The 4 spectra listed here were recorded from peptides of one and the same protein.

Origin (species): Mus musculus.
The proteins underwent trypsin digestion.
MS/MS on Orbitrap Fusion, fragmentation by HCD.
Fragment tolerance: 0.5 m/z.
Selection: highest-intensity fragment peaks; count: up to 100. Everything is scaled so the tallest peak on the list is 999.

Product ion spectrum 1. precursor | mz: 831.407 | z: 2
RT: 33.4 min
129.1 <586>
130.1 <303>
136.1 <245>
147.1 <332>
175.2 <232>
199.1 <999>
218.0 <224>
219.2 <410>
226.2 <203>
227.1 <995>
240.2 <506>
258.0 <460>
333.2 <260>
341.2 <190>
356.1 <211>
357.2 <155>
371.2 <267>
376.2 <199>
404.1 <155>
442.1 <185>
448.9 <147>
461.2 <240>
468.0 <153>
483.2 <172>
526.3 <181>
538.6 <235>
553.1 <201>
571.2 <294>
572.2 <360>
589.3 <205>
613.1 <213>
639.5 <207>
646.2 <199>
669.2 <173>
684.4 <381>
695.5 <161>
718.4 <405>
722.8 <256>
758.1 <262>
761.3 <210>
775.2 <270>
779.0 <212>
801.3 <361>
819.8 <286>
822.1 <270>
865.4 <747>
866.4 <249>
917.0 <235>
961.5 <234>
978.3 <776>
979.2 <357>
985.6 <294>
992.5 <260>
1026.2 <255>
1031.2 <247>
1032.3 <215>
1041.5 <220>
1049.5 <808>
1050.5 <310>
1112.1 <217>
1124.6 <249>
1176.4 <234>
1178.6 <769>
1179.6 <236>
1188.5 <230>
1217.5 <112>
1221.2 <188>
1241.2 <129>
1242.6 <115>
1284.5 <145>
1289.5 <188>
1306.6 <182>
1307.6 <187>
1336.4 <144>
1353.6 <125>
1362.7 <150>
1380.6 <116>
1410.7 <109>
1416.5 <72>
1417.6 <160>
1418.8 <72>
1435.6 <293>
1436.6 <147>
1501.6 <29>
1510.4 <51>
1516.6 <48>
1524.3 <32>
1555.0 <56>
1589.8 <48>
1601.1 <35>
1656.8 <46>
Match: LLEQEALM[Oxidation]EQQDAK [firm, 99%]
Marked peaks: 147.1 y_1 +K | 218.0 y_2 +A | 333.2 y_3 +D | 461.2 y_4 +Q | 589.3 y_5 +Q | 718.4 y_6 +E | 865.4 y_7 +M[Oxidation] | 978.3 y_8 +L | 1049.5 y_9 +A | 1178.6 y_10 +E | 1306.6 y_11 +Q | 1435.6 y_12 +E | 227.1 b_2 +LL | 356.1 b_3 +E | 684.4 b_6 +QEA | 129.1 y_1-H2O | 961.5 y_8-NH3 | 1417.6 y_12-H2O | 199.1 a_2 | 866.4 y_7 iso1 | 979.2 y_8 iso1 | 1050.5 y_9 iso1 | 1179.6 y_10 iso1 | 1307.6 y_11 iso1 | 1436.6 y_12 iso1

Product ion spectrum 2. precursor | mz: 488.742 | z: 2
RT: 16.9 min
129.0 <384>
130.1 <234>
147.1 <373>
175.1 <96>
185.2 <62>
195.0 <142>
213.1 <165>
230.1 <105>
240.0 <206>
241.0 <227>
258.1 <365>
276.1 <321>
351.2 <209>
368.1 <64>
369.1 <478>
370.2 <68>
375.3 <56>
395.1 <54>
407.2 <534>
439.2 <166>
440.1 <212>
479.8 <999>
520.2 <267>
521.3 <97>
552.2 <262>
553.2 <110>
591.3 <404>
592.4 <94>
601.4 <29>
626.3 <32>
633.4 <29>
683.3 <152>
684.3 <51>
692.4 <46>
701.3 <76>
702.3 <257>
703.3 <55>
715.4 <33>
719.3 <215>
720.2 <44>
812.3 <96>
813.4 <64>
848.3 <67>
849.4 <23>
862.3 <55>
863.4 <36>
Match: QEQALMEK [firm, 99%]
Marked peaks: 147.1 y_1 +K | 276.1 y_2 +E | 407.2 y_3 +M | 520.2 y_4 +L | 591.3 y_5 +A | 719.3 y_6 +Q | 848.3 y_7 +E | 258.1 b_2 +QE | 129.0 y_1-H2O | 702.3 y_6-NH3 | 351.2 y_6-H2O++ | 240.0 b_2-H2O | 241.0 b_2-NH3 | 368.1 b_3-H2O | 369.1 b_3-NH3 | 439.2 b_4-H2O | 440.1 b_4-NH3 | 552.2 b_5-H2O | 683.3 b_6-H2O | 812.3 b_7-H2O | 230.1 a_2 | 479.8 parent-H2O++ | 370.2 b_3-NH3 iso1 | 521.3 y_4 iso1 | 592.4 y_5 iso1 | 703.3 y_6-NH3 iso1 | 720.2 y_6 iso1 | 849.4 y_7 iso1

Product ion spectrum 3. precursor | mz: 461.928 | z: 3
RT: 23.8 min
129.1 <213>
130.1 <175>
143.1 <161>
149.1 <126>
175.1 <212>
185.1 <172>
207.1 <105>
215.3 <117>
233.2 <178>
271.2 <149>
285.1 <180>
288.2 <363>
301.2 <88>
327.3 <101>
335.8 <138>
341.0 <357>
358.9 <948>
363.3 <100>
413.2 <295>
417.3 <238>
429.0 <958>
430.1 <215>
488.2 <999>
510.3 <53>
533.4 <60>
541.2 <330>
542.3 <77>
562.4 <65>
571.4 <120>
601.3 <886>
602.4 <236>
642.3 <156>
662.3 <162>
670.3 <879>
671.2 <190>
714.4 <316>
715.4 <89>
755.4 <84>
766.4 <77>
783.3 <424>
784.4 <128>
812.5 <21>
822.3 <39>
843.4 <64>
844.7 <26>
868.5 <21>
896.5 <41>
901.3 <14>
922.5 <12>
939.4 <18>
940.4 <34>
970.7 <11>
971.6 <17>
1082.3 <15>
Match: RQQQELIAELR [firm, 99%]
Marked peaks: 175.1 y_1 +R | 288.2 y_2 +L | 417.3 y_3 +E | 488.2 y_4 +A | 601.3 y_5 +I | 301.2 y_5++ | 714.4 y_6 +L | 843.4 y_7 +E | 971.6 y_8 +Q | 285.1 b_2 +RQ | 143.1 b_2++ | 413.2 b_3 +Q | 207.1 b_3++ | 541.2 b_4 +Q | 670.3 b_5 +E | 335.8 b_5++ | 783.3 b_6 +L | 896.5 b_7 +I | 766.4 b_6-NH3 | 129.1 a_1 | 868.5 a_7 | 271.2 y_2-NH3 or b_4++ | 542.3 b_4 iso1 | 602.4 y_5 iso1 | 671.2 b_5 iso1 | 715.4 y_6 iso1 | 784.4 b_6 iso1

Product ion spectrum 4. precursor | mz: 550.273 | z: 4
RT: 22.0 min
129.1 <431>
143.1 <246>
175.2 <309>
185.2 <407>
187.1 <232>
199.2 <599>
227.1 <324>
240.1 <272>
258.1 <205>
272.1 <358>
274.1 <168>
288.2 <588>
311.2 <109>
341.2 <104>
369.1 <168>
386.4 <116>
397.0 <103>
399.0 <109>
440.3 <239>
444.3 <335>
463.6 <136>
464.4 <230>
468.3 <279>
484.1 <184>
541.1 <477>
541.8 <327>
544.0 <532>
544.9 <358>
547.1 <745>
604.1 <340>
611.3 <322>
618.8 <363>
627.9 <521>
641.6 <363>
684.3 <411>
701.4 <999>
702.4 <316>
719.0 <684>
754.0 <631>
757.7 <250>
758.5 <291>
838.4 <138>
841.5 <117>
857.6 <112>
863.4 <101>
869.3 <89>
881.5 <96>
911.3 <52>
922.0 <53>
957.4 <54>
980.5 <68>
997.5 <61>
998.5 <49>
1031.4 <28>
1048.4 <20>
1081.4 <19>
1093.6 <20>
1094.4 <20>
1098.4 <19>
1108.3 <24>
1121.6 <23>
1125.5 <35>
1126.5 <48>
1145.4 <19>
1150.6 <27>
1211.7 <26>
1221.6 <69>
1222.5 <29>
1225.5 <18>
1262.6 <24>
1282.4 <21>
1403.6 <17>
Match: LLEQEALM[Oxidation]EQQDAKSPSHK [firm, 99%]
Marked peaks: 468.3 y_4 | 869.3 y_8 | 997.5 y_9 +Q | 1125.5 y_10 +Q | 627.9 y_11++ +E | 701.4 y_12++ +M[Oxidation] | 757.7 y_13++ +L | 922.0 y_16++ +QEA | 227.1 b_2 +LL | 484.1 b_4 +EQ | 684.3 b_6 +EA | 758.5 b_13++ | 129.1 y_1-H2O | 980.5 y_9-NH3 | 199.2 a_2

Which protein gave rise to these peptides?
Formin-like protein 2 (Fmnl2, A2APV2).

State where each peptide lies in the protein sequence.
QEQALMEK (993-1000), LLEQEALMEQQDAK (1001-1014), LLEQEALMEQQDAKSPSHK (1001-1019), RQQQELIAELR (1022-1032).

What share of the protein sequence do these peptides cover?
Covered residues: 38/1086 (3%).